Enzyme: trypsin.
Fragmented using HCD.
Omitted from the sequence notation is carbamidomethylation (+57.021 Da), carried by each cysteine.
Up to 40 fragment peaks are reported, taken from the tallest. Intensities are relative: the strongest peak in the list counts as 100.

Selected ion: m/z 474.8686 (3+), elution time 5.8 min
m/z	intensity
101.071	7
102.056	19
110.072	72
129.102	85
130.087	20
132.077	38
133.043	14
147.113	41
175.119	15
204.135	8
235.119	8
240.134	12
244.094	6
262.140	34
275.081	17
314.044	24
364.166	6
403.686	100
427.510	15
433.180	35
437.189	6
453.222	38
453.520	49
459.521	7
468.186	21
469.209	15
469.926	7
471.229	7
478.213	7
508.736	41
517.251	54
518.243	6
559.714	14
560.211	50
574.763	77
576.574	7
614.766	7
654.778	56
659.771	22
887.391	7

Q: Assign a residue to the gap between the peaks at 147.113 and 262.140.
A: They sit 115.027 apart, and that matches aspartate (D) (residue mass 115.027).

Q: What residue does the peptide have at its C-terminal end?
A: The residue is lysine (K).

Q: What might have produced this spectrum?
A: {"NCDQVGRDSEDK": "firm"}

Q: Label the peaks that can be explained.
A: 403.686 -> y7^2, 129.102 -> y1-H2O, 574.763 -> y10^2, 654.778 -> y11^2, 517.251 -> y9^2, 508.736 -> y9-NH3^2, 147.113 -> y1, 453.222 -> y8^2, 262.140 -> y2, 130.087 -> y1-NH3, 102.056 -> E immonium, 275.081 -> b2, 133.043 -> C(cam) immonium, 101.071 -> Q immonium, 478.213 -> y4, 244.094 -> internal DQ

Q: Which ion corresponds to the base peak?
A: For m/z 403.686, the assignment is y7^2: the last 7 residues (GRDSEDK), charge 2+.